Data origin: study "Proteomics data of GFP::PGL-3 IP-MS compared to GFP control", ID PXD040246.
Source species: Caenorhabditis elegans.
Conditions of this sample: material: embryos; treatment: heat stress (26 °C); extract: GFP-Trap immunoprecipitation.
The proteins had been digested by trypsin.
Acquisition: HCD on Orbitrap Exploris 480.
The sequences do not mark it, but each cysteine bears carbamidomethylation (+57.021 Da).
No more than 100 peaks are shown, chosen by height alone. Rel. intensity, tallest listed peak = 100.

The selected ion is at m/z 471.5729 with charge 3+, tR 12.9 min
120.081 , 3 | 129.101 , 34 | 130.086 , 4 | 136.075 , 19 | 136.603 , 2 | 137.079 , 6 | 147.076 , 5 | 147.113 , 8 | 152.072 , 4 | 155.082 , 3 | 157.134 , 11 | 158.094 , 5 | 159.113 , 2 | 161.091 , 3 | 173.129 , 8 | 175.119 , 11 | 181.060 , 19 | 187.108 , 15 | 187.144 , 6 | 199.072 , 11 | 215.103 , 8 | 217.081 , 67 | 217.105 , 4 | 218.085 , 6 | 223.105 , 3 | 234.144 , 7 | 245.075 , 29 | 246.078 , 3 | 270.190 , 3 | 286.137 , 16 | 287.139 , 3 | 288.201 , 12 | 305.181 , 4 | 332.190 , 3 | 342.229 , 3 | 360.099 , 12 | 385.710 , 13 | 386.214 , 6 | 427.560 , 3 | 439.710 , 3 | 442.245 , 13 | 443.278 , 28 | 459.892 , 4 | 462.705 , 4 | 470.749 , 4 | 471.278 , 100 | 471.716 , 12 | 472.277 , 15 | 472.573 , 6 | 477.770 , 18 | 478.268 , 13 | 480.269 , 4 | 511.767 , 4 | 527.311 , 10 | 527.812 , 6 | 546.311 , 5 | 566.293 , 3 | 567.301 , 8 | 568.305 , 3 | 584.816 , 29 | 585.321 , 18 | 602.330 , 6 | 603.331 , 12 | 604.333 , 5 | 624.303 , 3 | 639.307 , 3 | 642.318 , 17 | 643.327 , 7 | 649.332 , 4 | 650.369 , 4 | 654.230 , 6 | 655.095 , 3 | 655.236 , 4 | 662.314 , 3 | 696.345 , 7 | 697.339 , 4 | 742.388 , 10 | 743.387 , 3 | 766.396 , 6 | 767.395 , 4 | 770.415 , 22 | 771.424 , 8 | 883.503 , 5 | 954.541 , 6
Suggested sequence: DEDVAIKAEHASK
P(correct): 99%
Share of listed intensity explained: 49% | Backbone bonds with an ion: 11 of 12 | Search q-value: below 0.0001 | Protein's organism: Caenorhabditis elegans | Residues the ladder does not order: A8-E9
Labelled peaks: 147.113 y1, 234.144 y2, 305.181 y3, 442.245 y4, 642.318 y6, 770.415 y7, 385.710 y7^2, 883.503 y8, 954.541 y9, 477.770 y9^2, 527.311 y10^2, 584.816 y11^2, 649.332 y12^2, 245.075 b2, 360.099 b3, 129.101 y1-18, 130.086 y1-17, 624.303 y6-18, 217.081 a2, 187.108 int. DV-28, 215.103 int. DV, 286.137 int. DVA, 218.085 a2 13C, 246.078 b2 13C, 287.139 int. DVA 13C, 386.214 y7^2 13C, 478.268 y9^2 13C, 527.812 y10^2 13C, 585.321 y11^2 13C, 643.327 y6 13C, 771.424 y7 13C